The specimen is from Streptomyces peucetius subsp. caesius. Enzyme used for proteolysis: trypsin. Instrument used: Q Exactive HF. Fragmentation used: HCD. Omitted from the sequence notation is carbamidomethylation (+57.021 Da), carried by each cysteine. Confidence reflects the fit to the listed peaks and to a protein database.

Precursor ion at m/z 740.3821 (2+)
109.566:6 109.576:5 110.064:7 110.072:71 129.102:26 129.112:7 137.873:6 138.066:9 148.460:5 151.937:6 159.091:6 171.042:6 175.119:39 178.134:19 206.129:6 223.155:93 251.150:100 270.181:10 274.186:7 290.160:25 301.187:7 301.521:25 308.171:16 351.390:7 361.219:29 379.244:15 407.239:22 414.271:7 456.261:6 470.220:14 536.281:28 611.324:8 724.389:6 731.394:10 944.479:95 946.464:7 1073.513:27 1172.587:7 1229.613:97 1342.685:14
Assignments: 175.119 [y1 +R]; 361.219 [y3 +VS]; 944.479 [y10]; 1073.513 [y11 +E]; 1172.587 [y12 +V]; 1229.613 [y13 +G]; 1342.685 [y14 +L]; 251.150 [b2 +HL]; 308.171 [b3 +G]; 407.239 [b4 +V]; 536.281 [b5 +E]; 290.160 [b3-H2O]; 223.155 [a2]; 379.244 [a4]; 270.181 [internal LGV]; 110.072 [imm(H)]; 129.112 [imm(R)]
Candidate peptides:
- HLGVEPSGGVADVSR - 99%
Mods: none
Precursor error: +1.3 ppm
Bonds covered: 7 of 14
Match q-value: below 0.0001
Protein: Daunorubicin/doxorubicin biosynthesis enzyme (dnrX, O68501)
Position in protein: 125-139
Protein's organism: Streptomyces peucetius